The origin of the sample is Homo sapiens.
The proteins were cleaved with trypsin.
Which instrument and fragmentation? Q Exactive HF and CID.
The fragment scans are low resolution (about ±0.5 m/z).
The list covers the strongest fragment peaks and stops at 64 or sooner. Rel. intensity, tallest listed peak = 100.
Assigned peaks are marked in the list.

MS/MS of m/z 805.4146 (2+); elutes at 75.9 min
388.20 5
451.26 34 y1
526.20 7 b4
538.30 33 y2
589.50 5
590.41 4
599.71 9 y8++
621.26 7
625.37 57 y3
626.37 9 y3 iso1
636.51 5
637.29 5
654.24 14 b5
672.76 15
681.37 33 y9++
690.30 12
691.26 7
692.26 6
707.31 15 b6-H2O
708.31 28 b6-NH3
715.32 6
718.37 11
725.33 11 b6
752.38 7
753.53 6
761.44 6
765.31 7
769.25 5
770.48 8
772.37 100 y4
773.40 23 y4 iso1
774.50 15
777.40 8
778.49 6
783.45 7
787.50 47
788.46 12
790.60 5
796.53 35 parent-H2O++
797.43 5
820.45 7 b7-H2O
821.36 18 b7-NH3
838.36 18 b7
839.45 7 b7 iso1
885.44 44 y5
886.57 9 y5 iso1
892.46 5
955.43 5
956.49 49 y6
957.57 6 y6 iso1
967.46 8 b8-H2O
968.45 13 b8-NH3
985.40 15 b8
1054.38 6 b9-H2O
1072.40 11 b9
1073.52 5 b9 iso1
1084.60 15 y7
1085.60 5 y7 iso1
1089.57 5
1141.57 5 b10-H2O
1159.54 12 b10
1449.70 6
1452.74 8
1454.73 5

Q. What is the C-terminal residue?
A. Residue: lysine (K).

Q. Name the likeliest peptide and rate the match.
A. TFYNQAIM[+15.9949]SSK[+304.2071]
Probability: 0.99

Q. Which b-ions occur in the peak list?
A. b4, b5, b6, b7, b8, b9 and b10.